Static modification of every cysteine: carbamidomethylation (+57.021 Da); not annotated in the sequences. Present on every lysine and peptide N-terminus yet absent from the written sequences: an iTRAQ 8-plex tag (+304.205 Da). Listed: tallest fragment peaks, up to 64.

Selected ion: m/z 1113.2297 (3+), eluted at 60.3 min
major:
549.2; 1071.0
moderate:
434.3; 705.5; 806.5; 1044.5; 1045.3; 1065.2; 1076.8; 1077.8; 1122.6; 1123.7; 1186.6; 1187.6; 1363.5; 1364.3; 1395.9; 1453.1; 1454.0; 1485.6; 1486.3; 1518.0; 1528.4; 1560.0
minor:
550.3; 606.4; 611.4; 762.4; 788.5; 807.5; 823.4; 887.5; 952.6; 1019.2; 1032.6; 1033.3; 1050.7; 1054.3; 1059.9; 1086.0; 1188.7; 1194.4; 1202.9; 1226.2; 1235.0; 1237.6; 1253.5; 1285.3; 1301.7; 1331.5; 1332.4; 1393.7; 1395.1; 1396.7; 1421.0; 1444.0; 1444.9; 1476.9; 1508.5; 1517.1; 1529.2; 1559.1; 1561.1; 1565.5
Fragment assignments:
434.3	b1
549.2	b2
550.3	b2 iso1
606.4	b3
611.4	y2
705.5	b4
788.5	b5-H2O
806.5	b5
807.5	b5 iso1
887.5	y4
1019.2	b12^2+
1050.7	b7
1071.0	y12^2+
1076.8	b13^2+
1186.6	y7
1187.6	y7 iso1
1226.2	b16^2+
1301.7	y8
1453.1	y19^2+
Possible sequences:
1. EDGVTPFM(+15.99)IFFKDGLEM(+15.99)EKC	confident
Modifications: oxidation on M8 and oxidation on M17
Chemical formula: C128[13C]21H233N32[15N]3O44S3
Calculated mass: 3336.6848 Da
Precursor error: -5.3 ppm
Intensity explained: 41%
Bond coverage: 11 of 19
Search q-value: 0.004
Measured neutral mass: 3336.667 Da
Residues the ladder does not order: P6-F7, I9-K12, G14-E16, M17-E18, K19-C20

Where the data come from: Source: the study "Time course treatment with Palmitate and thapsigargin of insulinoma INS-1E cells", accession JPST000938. This one is from Rattus rattus. Experimental condition: material: INS-1E insulinoma cells; strain: INS-1E. Proteins were cut into peptides with trypsin. Measured on LTQ Orbitrap Velos (CID). MS2 resolution: low (0.5 m/z tolerance).